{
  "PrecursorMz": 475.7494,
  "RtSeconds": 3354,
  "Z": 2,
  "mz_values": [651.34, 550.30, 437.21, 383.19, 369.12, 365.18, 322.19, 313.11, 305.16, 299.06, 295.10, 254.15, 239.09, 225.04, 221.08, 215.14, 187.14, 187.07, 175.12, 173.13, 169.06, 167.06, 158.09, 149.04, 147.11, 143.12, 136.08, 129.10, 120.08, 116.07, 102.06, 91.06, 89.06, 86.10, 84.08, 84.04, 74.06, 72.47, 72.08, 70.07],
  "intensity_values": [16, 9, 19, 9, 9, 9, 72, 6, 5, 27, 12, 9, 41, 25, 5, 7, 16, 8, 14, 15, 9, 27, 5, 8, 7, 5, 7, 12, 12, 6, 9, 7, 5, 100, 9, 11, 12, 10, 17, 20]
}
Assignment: EGLTIDFR 0.99
Mods: none | Molecular formula: C42H67N11O14 | Theoretical neutral mass: 949.4869 Da | Matched intensity: 53% | Cleavages seen: 6 of 7 | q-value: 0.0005 | Protein match: Putative methyltransferase (NITMOv2_3391, A0A0K2GFP3) | Protein positions: 100-107 | Organism: Nitrospira moscoviensis | Order not shown by the fragments: E1-G2
Marked peaks: Imm-T 74.06, Imm-E-H2O 84.04, Imm-L/I 86.10, a1 102.06, Imm-F 120.08, y1-NH3 158.09, b2-H2O 169.06, y1 175.12, b2 187.07, LT-CO internal 187.14, LT internal 215.14, y2-NH3 305.16, y2 322.19, b4-H2O 383.19, y3 437.21, y4 550.30, y5 651.34

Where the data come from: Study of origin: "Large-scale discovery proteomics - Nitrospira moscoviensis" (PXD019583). This one is from Nitrospira moscoviensis. Enzyme: trypsin. Acquisition was done on Q Exactive.